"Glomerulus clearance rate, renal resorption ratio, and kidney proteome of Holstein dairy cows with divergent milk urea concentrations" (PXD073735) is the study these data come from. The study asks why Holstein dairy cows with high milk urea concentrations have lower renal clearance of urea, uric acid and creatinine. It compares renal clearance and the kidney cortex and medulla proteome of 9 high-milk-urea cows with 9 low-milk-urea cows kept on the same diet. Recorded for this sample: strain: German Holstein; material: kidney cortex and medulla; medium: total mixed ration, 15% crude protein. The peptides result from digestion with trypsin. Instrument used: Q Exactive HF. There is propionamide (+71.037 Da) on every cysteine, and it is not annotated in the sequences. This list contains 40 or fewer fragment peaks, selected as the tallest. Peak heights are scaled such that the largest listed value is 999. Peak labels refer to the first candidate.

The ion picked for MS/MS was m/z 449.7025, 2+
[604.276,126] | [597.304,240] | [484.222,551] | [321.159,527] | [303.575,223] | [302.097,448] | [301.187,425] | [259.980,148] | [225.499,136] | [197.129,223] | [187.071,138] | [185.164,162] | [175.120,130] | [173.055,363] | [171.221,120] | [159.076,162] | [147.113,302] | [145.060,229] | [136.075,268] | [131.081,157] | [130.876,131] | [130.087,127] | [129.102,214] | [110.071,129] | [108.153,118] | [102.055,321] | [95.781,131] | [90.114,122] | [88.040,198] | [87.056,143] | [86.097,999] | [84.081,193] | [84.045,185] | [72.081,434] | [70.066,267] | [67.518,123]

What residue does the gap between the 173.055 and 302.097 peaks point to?
The gap comes to 129.042. The residue that fits is glutamate (E), residue mass 129.043.

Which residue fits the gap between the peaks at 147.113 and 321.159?
The match is cysteine (C) with propionamide: gap 174.046, residue mass 174.046.

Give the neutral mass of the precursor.
First m/z − 1.00728, then × 2: 897.390 Da.

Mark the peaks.
  84.045 E-H2O immonium
  84.081 K-NH3 immonium
  86.097 L/I immonium
  88.040 a1
  102.055 E immonium
  129.102 y1-H2O
  130.087 y1-NH3
  136.075 Y immonium
  145.060 a2
  147.113 y1
  159.076 int GE-CO
  173.055 b2
  187.071 int GE
  302.097 b3
  321.159 y2
  484.222 y3
  597.304 y4

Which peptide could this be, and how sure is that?
DGEIYCK
Match probability: 0.95

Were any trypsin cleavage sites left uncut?
Count: 0.

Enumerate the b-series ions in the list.
b2 and b3.